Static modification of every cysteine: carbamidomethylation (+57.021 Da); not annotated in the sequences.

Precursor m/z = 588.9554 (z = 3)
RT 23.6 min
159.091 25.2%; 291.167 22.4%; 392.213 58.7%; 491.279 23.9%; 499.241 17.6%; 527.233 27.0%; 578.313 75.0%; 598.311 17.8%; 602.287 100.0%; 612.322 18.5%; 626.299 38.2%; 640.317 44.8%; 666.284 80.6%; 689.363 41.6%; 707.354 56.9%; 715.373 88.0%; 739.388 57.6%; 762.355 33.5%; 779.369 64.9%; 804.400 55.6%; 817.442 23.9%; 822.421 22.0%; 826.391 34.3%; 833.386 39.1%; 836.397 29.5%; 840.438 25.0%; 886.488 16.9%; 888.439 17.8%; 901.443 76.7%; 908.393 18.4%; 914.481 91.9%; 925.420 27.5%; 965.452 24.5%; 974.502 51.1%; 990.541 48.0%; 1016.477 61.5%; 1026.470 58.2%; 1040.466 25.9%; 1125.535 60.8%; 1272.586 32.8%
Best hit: LGANHFVTW[Dioxidation]ESVTSGK
ID confidence: 0.90
Molecular formula: C78H117N21O26
Mass error: -2.0 ppm
Source protein: Enoyl reductase (ER) domain-containing protein (PPAR00522_LOCUS15430, A0A7S0VAU5)
Assigned peaks:
imm. W	159.091
y3	291.167
y4	392.213
y5	491.279
y6	578.313
a6	612.322
b6	640.317
y7	707.354
b7	739.388
y13²⁺	762.355
b8-H2O	822.421
y15²⁺	826.391
b8	840.438
y8-NH3	908.393
y8	925.420
y9	1026.470
y10	1125.535
y11	1272.586

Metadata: Sample: Polytomella sp. SAG 198.80. Proteins were cut into peptides with trypsin. Note that the instrument was Q Exactive HF.